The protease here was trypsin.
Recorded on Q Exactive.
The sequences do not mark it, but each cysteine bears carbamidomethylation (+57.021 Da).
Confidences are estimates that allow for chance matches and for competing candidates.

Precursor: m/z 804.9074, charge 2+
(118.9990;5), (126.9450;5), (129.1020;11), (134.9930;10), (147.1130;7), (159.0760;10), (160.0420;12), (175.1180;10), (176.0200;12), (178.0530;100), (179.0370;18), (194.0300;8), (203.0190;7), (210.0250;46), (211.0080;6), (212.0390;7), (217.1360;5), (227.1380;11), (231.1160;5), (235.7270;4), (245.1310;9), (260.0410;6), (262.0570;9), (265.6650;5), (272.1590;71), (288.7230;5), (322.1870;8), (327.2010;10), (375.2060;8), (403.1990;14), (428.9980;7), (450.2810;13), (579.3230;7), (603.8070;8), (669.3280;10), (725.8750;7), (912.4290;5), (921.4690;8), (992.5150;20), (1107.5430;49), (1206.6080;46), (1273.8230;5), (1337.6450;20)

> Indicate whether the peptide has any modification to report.
No.

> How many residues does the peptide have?
Length: 14 residues.

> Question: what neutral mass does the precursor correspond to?
1607.800 Da, i.e. (m/z − 1.00728) × 2.

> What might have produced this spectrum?
SALMVDADQVEKFR
Certainty: secure, 99%
Alternatives: none found

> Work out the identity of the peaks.
159.08 b2, 175.12 y1, 217.14 internal-LM-CO, 231.12 internal-MV, 245.13 internal-LM, 272.16 b3, 322.19 y2, 375.21 a4, 403.20 b4, 450.28 y3, 579.32 y4, 603.81 y10 2+, 669.33 y11 2+, 725.88 y12 2+, 921.47 y7, 992.52 y8, 1107.54 y9, 1206.61 y10, 1337.65 y11

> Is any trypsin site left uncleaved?
1 missed, following K12.